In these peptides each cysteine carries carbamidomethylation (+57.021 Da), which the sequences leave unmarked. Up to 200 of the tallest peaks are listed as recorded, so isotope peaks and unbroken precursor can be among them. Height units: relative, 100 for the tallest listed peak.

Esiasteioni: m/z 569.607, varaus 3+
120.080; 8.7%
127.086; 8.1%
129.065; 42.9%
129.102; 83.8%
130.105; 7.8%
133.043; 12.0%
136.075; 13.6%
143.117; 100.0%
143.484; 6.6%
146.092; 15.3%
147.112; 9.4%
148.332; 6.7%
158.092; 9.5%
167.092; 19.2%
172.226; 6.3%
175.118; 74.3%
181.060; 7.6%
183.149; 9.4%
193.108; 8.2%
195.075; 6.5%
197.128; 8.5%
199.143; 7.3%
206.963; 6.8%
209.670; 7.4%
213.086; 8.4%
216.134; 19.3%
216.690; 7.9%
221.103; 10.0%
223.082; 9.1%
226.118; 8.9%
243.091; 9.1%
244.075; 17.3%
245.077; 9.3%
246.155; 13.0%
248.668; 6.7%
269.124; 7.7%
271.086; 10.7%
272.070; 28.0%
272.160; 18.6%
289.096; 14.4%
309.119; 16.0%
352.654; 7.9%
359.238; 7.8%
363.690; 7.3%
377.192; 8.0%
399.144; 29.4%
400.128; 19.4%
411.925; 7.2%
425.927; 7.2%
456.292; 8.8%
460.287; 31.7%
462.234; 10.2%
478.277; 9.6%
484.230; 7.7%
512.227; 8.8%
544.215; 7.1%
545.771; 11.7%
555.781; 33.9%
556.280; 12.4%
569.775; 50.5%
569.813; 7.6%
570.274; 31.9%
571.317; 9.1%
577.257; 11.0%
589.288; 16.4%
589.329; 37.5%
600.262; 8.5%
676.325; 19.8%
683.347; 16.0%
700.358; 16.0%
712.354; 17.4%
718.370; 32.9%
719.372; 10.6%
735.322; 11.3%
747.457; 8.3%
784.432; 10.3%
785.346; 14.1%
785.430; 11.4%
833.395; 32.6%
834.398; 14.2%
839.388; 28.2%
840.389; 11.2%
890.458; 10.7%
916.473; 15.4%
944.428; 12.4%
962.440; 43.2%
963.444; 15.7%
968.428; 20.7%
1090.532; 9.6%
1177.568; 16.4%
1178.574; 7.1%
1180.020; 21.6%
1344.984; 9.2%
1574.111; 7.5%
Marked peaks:
* 175.118 = y1+
* 246.155 = y2+
* 359.238 = y3+
* 460.287 = y4+
* 589.329 = y5+
* 718.370 = y6+
* 833.395 = y7+
* 962.440 = y8+
* 1090.532 = y9+
* 545.771 = y9++
* 1177.568 = y10+
* 589.288 = y10++
* 289.096 = b2+
* 158.092 = y1-NH3+
* 571.317 = y5-H2O+
* 700.358 = y6-H2O+
* 944.428 = y8-H2O+
* 271.086 = b2-H2O+
* 272.070 = b2-NH3+
* 399.144 = b3-H2O+
* 400.128 = b3-NH3+
* 512.227 = b4-H2O+
* 133.043 = imm. C(cam)
* 719.372 = y6+ 13C
* 834.398 = y7+ 13C
* 963.444 = y8+ 13C
* 1178.574 = y10+ 13C
What it could be:
1. QCQISKEDEETLAR (near certain)
PTMs: only the fixed ones | Monoisotopic mass: 1705.7941 Da | Intensity explained: 35% | Cleavages seen: 11 of 13 | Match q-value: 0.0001 | Protein: CWF19-like protein 1 (CWF19L1, Q69YN2) | Residues: 510-523

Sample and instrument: In terms of species, the sample is from Homo sapiens. Recorded for this sample: strain: OCI-AML5; material: cells. Proteins were digested with trypsin. For these measurements the instrument was Q Exactive HF and fragmentation was done by HCD.